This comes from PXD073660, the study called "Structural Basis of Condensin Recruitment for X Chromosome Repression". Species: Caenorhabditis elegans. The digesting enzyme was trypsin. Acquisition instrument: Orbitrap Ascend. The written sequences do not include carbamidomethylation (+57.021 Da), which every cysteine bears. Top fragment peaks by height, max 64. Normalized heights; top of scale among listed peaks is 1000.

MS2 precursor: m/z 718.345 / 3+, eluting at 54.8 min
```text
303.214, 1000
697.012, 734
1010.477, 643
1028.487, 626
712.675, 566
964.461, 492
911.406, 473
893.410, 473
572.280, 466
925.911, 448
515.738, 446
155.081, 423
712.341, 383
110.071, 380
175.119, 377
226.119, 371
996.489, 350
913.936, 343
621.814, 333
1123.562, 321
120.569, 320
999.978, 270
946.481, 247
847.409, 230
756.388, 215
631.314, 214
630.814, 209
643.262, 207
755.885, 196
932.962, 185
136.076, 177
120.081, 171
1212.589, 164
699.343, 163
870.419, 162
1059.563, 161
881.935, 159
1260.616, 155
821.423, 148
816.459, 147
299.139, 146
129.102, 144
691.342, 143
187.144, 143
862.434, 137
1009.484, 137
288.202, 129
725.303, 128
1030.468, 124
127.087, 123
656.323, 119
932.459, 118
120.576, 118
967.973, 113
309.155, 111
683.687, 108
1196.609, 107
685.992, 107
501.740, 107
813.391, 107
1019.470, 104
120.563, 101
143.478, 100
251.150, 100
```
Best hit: PGATSNDLHHLVSVM[Oxidation]CDKR [0.99]
PTMs: oxidation on M15
Monoisotopic mass: 2152.0154 Da
Matched intensity: 83%
Bonds covered: 15 of 18
Protein: Condensin complex subunit 1 (dpy-28, Q9U2M1)
Location: 1095-1113
Species: Caenorhabditis elegans
Neutral mass: 2152.013 Da
Fragment assignments:
- 175.119: y1
- 303.214: y2
- 725.303: y5
- 911.406: y7
- 1010.477: y8
- 1123.562: y9
- 1260.616: y10
- 630.814: y10^2
- 699.343: y11^2
- 755.885: y12^2
- 813.391: y13^2
- 870.419: y14^2
- 913.936: y15^2
- 964.461: y16^2
- 999.978: y17^2
- 1028.487: y18^2
- 685.992: y18^3
- 155.081: b2
- 226.119: b3
- 643.262: b7
- 893.410: b9
- 1030.468: b10
- 515.738: b10^2
- 572.280: b11^2
- 621.814: b12^2
- 925.911: b17^2
- 847.409: y7-CH4SO
- 946.481: y8-CH4SO
- 1059.563: y9-CH4SO
- 881.935: y15-CH4SO^2
- 932.459: y16-CH4SO^2
- 967.973: y17-CH4SO^2
- 996.489: y18-CH4SO^2
- 309.155: b4-H2O
- 656.323: b13-H2O^2
- 127.087: a2
- 697.012: parent-CH4SO^3
- 712.341: parent-H2O^3
- 712.675: parent-NH3^3
- 251.150: internal LH
- 110.071: H immonium
- 631.314: y10^2 iso1
- 756.388: y12^2 iso1
- 932.962: y16-CH4SO^2 iso1